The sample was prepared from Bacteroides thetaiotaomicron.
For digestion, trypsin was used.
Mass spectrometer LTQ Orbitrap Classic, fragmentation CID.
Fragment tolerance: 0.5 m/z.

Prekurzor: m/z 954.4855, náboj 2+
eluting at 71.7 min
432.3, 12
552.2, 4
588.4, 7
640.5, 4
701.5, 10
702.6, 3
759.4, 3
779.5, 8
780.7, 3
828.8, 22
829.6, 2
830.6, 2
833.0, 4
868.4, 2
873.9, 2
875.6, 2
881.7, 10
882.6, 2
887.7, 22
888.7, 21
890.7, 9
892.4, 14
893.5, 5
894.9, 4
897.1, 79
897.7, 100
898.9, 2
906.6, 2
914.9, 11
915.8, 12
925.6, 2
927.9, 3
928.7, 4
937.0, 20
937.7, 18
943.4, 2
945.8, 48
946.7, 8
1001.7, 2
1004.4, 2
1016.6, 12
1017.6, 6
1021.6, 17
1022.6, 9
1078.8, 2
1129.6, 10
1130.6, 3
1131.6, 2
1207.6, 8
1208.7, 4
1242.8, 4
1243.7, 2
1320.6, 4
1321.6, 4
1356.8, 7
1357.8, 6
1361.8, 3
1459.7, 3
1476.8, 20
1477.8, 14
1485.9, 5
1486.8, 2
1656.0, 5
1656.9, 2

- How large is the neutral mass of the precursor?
  Using (m/z − 1.00728) × 2, the mass is 1906.956 Da.

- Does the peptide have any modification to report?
  No, none to report.

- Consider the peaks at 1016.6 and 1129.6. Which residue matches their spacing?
  The interval measures 113.0 and matches leucine or isoleucine (L/I), residue mass 113.1.

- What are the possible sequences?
  #1 DHGLENLIEGELRPGMK - near certain, 99%

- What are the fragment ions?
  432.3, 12 [y4]
552.2, 4 [b5]
588.4, 7 [y5]
640.5, 4 [n/a]
701.5, 10 [y6]
702.6, 3 [y6 iso1]
759.4, 3 [n/a]
779.5, 8 [b7]
780.7, 3 [n/a]
828.8, 22 [y15^2]
829.6, 2 [n/a]
830.6, 2 [n/a]
833.0, 4 [n/a]
868.4, 2 [n/a]
873.9, 2 [n/a]
875.6, 2 [n/a]
881.7, 10 [b16^2]
882.6, 2 [n/a]
887.7, 22 [y8]
888.7, 21 [n/a]
890.7, 9 [n/a]
892.4, 14 [b8]
893.5, 5 [b8 iso1]
894.9, 4 [n/a]
897.1, 79 [y16^2]
897.7, 100 [n/a]
898.9, 2 [n/a]
906.6, 2 [n/a]
914.9, 11 [n/a]
915.8, 12 [n/a]
925.6, 2 [n/a]
927.9, 3 [n/a]
928.7, 4 [n/a]
937.0, 20 [n/a]
937.7, 18 [n/a]
943.4, 2 [n/a]
945.8, 48 [prec-18^2]
946.7, 8 [n/a]
1001.7, 2 [n/a]
1004.4, 2 [b9-17]
1016.6, 12 [y9]
1017.6, 6 [y9 iso1]
1021.6, 17 [b9]
1022.6, 9 [b9 iso1]
1078.8, 2 [n/a]
1129.6, 10 [y10]
1130.6, 3 [y10 iso1]
1131.6, 2 [n/a]
1207.6, 8 [b11]
1208.7, 4 [b11 iso1]
1242.8, 4 [y11]
1243.7, 2 [y11 iso1]
1320.6, 4 [b12]
1321.6, 4 [b12 iso1]
1356.8, 7 [y12]
1357.8, 6 [y12 iso1]
1361.8, 3 [n/a]
1459.7, 3 [n/a]
1476.8, 20 [b13]
1477.8, 14 [b13 iso1]
1485.9, 5 [y13]
1486.8, 2 [y13 iso1]
1656.0, 5 [y15]
1656.9, 2 [y15 iso1]

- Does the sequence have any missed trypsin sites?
  Missed cleavages: none.